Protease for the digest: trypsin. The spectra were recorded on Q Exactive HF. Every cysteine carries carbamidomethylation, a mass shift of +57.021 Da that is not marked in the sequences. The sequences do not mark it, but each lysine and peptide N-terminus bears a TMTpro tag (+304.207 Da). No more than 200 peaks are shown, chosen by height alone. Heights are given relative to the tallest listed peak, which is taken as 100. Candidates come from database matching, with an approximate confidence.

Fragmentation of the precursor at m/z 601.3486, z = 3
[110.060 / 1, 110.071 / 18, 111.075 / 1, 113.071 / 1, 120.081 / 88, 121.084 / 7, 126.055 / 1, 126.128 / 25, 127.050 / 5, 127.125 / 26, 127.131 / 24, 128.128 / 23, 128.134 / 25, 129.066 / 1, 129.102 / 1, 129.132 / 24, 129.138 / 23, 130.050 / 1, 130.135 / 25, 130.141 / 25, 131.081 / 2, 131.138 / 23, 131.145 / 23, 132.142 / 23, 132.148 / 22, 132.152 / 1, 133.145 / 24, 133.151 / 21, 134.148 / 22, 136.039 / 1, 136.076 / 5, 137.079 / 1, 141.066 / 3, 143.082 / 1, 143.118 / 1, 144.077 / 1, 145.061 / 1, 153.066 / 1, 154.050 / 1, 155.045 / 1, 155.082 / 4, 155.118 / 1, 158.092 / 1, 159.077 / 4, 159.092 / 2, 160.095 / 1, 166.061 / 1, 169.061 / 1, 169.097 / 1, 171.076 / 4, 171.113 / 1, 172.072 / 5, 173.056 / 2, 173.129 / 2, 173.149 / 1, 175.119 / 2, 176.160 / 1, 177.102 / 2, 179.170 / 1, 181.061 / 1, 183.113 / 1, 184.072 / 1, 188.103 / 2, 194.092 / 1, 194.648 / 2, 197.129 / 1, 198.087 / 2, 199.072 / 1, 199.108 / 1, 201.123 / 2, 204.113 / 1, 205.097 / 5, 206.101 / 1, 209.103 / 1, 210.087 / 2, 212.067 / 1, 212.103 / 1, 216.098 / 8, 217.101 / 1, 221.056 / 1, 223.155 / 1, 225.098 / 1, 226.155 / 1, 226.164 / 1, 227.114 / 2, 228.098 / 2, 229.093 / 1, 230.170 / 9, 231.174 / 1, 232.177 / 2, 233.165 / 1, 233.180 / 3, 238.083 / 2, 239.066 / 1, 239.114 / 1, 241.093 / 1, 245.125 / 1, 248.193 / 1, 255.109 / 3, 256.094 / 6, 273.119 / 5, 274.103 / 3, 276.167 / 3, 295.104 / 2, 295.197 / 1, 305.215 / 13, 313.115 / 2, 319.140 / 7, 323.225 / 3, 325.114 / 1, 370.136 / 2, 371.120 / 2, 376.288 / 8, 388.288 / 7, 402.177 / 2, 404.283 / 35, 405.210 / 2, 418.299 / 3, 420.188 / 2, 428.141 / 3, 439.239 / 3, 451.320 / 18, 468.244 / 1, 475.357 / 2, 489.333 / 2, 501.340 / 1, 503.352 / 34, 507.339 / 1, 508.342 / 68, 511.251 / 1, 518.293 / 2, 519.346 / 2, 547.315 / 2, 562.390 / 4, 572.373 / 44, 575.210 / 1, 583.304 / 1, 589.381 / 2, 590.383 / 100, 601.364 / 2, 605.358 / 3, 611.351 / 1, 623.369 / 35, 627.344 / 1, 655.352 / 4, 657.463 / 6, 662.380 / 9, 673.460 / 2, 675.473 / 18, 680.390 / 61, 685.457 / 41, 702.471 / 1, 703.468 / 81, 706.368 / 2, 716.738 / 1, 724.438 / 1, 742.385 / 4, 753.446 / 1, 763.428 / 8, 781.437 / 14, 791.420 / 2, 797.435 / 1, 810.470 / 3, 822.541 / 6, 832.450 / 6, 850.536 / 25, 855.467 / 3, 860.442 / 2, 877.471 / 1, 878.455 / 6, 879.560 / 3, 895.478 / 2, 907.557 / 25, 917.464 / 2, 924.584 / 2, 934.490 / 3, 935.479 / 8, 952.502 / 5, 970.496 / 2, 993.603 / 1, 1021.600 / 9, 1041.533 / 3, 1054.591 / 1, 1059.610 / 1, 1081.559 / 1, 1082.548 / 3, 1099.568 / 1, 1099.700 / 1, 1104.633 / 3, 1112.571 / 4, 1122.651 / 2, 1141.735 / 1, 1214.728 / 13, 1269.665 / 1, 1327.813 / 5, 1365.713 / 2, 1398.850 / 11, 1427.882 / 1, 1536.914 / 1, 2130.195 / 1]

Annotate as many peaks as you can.
120.081 is imm(F), 121.084 is imm(F) isotope, 126.128 is reporter ion, 127.125 is reporter ion, 127.131 is reporter ion, 128.128 is reporter ion, 128.134 is reporter ion, 129.132 is reporter ion, 129.138 is reporter ion, 130.135 is reporter ion, 130.141 is reporter ion, 131.081 is internal TG-CO, 131.138 is reporter ion, 131.145 is reporter ion, 132.142 is reporter ion, 132.148 is reporter ion, 132.152 is reporter ion, 133.145 is reporter ion, 133.151 is reporter ion, 134.148 is reporter ion, 141.066 is internal TG-H2O, 144.077 is internal GN-CO, 145.061 is internal GD-CO, 159.077 is internal TG, 172.072 is internal GN, 173.056 is internal GD, 173.129 is internal SI-CO, 177.102 is internal FG-CO, 183.113 is internal SI-H2O, 188.103 is internal NT-CO, 198.087 is internal NT-H2O, 201.123 is internal SI, 205.097 is internal FG, 206.101 is internal FG isotope, 216.098 is internal NT, 217.101 is internal NT isotope, 226.164 is y1^2, 255.109 is internal GNT-H2O, 256.094 is internal TGD-H2O, 273.119 is internal GNT, 274.103 is internal TGD, 305.215 is cleaved tag, 319.140 is internal FGN, 376.288 is a1, 404.283 is b1, 405.210 is internal SIFG, 420.188 is internal FGNT, 439.239 is y6-H2O^2, 451.320 is y1, 468.244 is y7-NH3^2, 475.357 is a2, 503.352 is b2, 508.342 is y2, 562.390 is a3, 572.373 is b3-H2O, 590.383 is b3, 605.358 is y3-H2O, 623.369 is y3, 662.380 is y4-H2O, 675.473 is a4, 680.390 is y4, 685.457 is b4-H2O, 703.468 is b4, 763.428 is y5-H2O, 781.437 is y5, 822.541 is a5, 850.536 is b5, 877.471 is y6-H2O, 878.455 is y6-NH3, 879.560 is a6, 895.478 is y6, 907.557 is b6, 934.490 is y7-H2O, 935.479 is y7-NH3, 952.502 is y7, 993.603 is a7, 1021.600 is b7, 1081.559 is y8-H2O, 1082.548 is y8-NH3, 1099.568 is y8, 1104.633 is b8-H2O, 1122.651 is b8

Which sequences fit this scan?
#1 VVSIFGNTGDGK, 99%